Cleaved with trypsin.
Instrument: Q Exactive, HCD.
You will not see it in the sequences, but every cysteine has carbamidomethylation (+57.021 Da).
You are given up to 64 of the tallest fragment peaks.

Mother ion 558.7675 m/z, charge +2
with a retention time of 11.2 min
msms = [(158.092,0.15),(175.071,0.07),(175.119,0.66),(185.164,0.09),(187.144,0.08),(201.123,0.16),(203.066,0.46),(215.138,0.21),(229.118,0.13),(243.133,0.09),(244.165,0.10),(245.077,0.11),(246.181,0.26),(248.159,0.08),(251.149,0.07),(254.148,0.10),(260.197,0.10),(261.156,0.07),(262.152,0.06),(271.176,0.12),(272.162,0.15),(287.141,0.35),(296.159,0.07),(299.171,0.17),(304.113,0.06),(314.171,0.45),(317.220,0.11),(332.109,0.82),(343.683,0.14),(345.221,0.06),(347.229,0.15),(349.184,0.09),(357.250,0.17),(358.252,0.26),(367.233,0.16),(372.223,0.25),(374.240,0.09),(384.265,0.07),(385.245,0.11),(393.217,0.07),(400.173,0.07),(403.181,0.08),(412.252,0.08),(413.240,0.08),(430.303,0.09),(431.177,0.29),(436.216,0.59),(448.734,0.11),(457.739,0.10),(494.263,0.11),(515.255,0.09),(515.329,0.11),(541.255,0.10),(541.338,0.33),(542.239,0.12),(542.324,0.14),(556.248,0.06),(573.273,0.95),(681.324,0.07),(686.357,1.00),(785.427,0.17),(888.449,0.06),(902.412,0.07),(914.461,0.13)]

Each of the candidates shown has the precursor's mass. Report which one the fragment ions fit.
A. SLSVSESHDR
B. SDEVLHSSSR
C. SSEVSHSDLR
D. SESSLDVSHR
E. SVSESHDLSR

SDEVLHSSSR, option B.

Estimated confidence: 99%
Annotated peaks:
175.119: y1
262.152: y2
349.184: y3
436.216: y4
573.273: y5
287.141: y5++
686.357: y6
343.683: y6++
785.427: y7
393.217: y7++
914.461: y8
457.739: y8++
515.255: y9++
203.066: b2
332.109: b3
431.177: b4
681.324: b6
158.092: y1-NH3
556.248: y5-NH3
448.734: y8-H2O++
175.071: a2
304.113: a3
403.181: a4
201.123: internal EV-CO
229.118: internal EV
245.077: internal DE
251.149: internal LH